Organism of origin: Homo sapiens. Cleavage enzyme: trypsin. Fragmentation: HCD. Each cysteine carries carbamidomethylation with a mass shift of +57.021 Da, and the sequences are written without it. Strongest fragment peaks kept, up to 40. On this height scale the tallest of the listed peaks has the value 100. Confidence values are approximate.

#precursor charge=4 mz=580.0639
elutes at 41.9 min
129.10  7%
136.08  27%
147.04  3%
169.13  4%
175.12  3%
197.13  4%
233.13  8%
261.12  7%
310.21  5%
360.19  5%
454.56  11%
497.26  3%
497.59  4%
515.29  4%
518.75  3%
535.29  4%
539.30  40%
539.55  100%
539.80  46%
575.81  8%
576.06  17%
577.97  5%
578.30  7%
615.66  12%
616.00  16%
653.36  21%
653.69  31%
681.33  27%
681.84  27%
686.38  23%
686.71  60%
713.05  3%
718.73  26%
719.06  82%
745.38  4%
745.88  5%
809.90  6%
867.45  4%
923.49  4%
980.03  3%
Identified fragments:
- 136.08: immonium Y
- 175.12: y1
- 233.13: a2
- 261.12: b2
- 310.21: internal PVL
- 360.19: b3
- 454.56: y11+++
- 497.26: y12+++
- 497.59: y12+++ isotope
- 518.75: y8++
- 539.30: y18++++
- 539.55: y18++++ isotope
- 539.80: y18++++ 2nd isotope
- 575.81: p-NH3++++
- 576.06: p-NH3++++ isotope
- 577.97: y14+++
- 578.30: y14+++ isotope
- 615.66: y15+++
- 616.00: y15+++ isotope
- 653.36: y16+++
- 653.69: y16+++ isotope
- 681.33: y11++
- 681.84: y11++ isotope
- 686.38: y17+++
- 718.73: y18+++
- 745.38: y12++
- 745.88: y12++ isotope
- 809.90: y13++
Call: YPVLLLEKPLDREHQSSHR
Match confidence: firm
Also possible: -
Molecular formula: C103H165N31O30
Theoretical neutral mass: 2316.2339 Da
Precursor error: -3.2 ppm
Explained intensity: 73%
Taxon: Homo sapiens
Neutral mass: 2316.226 Da
Order not fixed by the main ion series: P9-D11, R12-H18